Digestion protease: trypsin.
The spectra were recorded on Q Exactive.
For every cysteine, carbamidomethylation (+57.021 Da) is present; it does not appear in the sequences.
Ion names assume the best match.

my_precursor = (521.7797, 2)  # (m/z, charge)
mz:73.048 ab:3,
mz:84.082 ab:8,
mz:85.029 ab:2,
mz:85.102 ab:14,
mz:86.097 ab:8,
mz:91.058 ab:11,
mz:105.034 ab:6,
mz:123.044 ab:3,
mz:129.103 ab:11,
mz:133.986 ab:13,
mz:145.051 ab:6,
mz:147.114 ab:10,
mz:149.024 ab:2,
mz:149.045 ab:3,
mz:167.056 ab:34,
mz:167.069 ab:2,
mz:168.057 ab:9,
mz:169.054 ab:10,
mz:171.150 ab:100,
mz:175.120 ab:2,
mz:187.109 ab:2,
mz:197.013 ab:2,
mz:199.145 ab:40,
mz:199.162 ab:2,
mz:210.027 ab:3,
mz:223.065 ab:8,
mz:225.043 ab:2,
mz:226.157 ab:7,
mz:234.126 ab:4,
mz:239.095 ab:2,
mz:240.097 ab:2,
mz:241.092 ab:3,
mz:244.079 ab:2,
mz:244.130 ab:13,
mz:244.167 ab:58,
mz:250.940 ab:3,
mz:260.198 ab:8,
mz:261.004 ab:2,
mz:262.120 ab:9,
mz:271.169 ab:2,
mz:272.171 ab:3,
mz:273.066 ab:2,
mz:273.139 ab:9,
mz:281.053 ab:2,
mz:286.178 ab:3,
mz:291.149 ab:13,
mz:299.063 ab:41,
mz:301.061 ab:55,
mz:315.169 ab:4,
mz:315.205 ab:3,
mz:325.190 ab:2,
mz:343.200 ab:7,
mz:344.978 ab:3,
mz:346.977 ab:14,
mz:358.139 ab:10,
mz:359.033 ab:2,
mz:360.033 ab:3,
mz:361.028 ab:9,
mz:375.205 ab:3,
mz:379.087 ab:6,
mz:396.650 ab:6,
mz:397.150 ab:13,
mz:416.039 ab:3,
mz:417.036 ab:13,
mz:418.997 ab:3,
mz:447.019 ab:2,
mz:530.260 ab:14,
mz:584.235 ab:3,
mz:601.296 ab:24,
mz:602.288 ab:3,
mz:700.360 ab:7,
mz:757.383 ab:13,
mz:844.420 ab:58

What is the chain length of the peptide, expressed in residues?
Length: 11 residues.

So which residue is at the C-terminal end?
Residue: lysine (K).

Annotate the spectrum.
147.114 is y1 +K | 244.167 is y2 +P | 530.260 is y5 +GND | 601.296 is y6 +A | 700.360 is y7 +V | 757.383 is y8 +G | 844.420 is y9 +S | 199.145 is b2 +VV | 286.178 is b3 +S | 343.200 is b4 +G | 129.103 is y1-18 | 226.157 is y2-18 | 325.190 is b4-18 | 171.150 is a2 | 315.205 is a4 | 187.109 is internal VS | 244.130 is internal VSG | 315.169 is internal SGVA | 358.139 is internal AGND | 84.082 is imm K-17

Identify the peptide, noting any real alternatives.
1. VVSGVAGNDPK (almost certain, 99%)